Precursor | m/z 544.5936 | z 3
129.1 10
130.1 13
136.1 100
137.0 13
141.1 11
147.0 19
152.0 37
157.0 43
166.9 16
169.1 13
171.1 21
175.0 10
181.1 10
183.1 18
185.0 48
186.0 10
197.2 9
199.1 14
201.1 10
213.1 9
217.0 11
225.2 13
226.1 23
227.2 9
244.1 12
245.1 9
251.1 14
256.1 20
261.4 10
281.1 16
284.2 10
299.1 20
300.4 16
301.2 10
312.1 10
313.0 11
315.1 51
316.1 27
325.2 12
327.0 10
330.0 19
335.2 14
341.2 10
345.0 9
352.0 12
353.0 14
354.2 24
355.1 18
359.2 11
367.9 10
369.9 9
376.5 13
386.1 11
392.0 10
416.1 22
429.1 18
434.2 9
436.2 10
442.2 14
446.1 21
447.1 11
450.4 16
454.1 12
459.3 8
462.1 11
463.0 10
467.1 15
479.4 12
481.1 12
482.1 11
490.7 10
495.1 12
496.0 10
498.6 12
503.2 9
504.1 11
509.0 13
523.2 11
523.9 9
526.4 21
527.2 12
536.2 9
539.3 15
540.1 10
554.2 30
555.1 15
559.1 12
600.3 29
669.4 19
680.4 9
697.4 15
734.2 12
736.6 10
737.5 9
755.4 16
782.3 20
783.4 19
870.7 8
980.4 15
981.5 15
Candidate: SPAPSNPTLS[Phospho]PSTPAK, probability 95%
Elemental formula: C67H111N18O27P
Backbone bonds with an ion: 8 of 15
Taxon: Mus musculus
Order not shown by the fragments: S1-P2, P4-N6, T8-S10, S12-T13, P14-A15
Ion assignments: y1 at 147.0, y3 at 315.1, y5 at 503.2, y6 at 600.3, y9 at 981.5, b2 at 185.0, b3 at 256.1, b6 at 554.2, b6-H2O at 536.2, a2 at 157.0

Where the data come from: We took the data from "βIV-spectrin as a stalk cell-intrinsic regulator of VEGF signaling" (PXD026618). The biological source of the sample is Mus musculus. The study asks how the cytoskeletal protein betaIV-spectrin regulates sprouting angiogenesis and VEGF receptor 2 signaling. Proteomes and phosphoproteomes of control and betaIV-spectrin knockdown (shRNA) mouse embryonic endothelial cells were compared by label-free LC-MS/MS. What were the spectra measured on? Orbitrap Fusion Lumos. Fragment tolerance: 0.5 m/z.